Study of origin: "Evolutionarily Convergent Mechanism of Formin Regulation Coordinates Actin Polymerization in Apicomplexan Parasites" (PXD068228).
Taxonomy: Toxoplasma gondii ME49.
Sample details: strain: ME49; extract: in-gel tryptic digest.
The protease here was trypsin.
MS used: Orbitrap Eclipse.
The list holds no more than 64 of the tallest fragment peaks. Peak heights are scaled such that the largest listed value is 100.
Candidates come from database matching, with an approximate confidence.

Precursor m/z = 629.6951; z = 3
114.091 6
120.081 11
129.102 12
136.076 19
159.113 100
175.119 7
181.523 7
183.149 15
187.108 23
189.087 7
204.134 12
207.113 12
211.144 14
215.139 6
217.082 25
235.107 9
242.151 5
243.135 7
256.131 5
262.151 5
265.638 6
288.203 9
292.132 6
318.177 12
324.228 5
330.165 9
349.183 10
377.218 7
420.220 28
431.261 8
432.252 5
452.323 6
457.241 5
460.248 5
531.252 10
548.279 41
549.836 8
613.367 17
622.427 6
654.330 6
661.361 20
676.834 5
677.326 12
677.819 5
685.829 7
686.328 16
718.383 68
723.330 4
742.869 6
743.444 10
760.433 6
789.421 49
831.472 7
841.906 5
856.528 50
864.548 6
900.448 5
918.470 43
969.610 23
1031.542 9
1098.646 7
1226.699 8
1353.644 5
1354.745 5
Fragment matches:
175.119,y1
262.151,y2
349.183,y3
420.220,y4
548.279,y5
661.361,y6
718.383,y7
789.421,y8
918.470,y9
1031.542,y10
235.107,b2
292.132,b3
743.444,b7
856.528,b8
969.610,b9
1098.646,b10
549.836,b10++
1226.699,b12
531.252,y5-NH3
265.638,y5-H2O++
900.448,y9-H2O
207.113,a2
183.149,internal-PI-CO
211.144,internal-PI
215.139,internal-LE-CO
242.151,internal-LQ
243.135,internal-LE
324.228,internal-PIL
452.323,internal-LKPI
136.076,Imm-Y
Proposed sequence: YAGLKPILLEAGLQASSR
Certainty: very strong, 99%
Mods: none | Elemental formula: C85H143N23O25 | Calculated monoisotopic mass: 1886.0625 Da | Precursor error: +0.5 ppm | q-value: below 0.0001 | Source protein: Methyltransferase, putative (TGME49_310070, A0A125YVY6) | Organism: Toxoplasma gondii | Order not fixed by the main ion series: Y1-A2, L4-I7